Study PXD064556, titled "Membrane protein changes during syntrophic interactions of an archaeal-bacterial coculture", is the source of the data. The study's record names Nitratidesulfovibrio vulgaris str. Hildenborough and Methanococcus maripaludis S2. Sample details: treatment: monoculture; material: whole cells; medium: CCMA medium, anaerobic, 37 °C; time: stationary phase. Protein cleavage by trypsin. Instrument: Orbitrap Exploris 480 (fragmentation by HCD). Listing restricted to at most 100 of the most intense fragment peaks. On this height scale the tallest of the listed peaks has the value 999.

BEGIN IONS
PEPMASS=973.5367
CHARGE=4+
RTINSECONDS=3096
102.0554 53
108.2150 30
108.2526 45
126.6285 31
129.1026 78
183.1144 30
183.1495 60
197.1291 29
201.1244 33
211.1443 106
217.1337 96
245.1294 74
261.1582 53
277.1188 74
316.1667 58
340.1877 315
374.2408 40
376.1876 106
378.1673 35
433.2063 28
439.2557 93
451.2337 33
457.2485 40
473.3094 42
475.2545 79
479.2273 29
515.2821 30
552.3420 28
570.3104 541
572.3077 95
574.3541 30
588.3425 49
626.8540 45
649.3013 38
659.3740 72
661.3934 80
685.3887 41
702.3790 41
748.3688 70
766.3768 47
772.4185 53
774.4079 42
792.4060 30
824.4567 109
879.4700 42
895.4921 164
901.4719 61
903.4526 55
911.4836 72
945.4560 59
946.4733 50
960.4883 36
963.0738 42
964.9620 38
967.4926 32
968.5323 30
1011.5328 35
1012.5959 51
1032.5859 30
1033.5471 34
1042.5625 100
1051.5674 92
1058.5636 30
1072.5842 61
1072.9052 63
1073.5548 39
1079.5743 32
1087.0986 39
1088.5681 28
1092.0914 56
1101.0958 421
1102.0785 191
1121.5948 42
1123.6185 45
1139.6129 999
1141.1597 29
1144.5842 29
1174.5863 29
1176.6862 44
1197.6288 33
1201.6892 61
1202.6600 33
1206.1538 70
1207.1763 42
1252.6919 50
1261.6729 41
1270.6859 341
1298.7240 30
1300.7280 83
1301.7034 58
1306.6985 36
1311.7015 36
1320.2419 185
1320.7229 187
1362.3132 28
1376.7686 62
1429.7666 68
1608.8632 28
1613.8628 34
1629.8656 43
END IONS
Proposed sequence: EFVVLADEGKLVESLGDKTAVPLEVIPFAYSTVLNK (prob. 99%)
PTMs: none
Molecular formula: C180H288N40O55
Monoisotopic mass: 3890.0969 Da
Taxon: Methanococcus maripaludis
Order not shown by the fragments: E1-F2, L11-V12, S14-L15, G16-D17, K18-A20, P22-L23, N35-K36
Fragment assignments:
y10 1139.6129
y10²⁺ 570.3104
b21²⁺ 1101.0958
b24²⁺ 1270.6859
internal PLE 340.1877
b25²⁺ 1320.2419
y8 895.4921
y7 824.4567
internal PL 211.1443
b3 376.1876
y9 1042.5625
internal PF-CO 217.1337
internal VPLE 439.2557
b20²⁺ 1051.5674
b12 1300.7280
y6 661.3934
b4 475.2545
y1-H2O 129.1026
internal PF 245.1294
b2 277.1188
b6 659.3740
b23²⁺ 1206.1538
b13 1429.7666
b26²⁺ 1376.7686
b17²⁺ 901.4719
internal PL-CO 183.1495
internal PFA 316.1667
b21-H2O²⁺ 1092.0914
b8 903.4526
a1 102.0554
y2 261.1582
y11 1252.6919
b5 588.3425
y11²⁺ 626.8540
b15 1629.8656
b7 774.4079
y4 473.3094
y10-H2O 1121.5948
b24-H2O²⁺ 1261.6729
b4-H2O 457.2485
y3 374.2408
b9 960.4883
b25-NH3²⁺ 1311.7015
b23-NH3²⁺ 1197.6288
internal SL 201.1244
y5 574.3541
internal SL-H2O 183.1144
internal VP 197.1291
b10 1088.5681
internal PLEVI 552.3420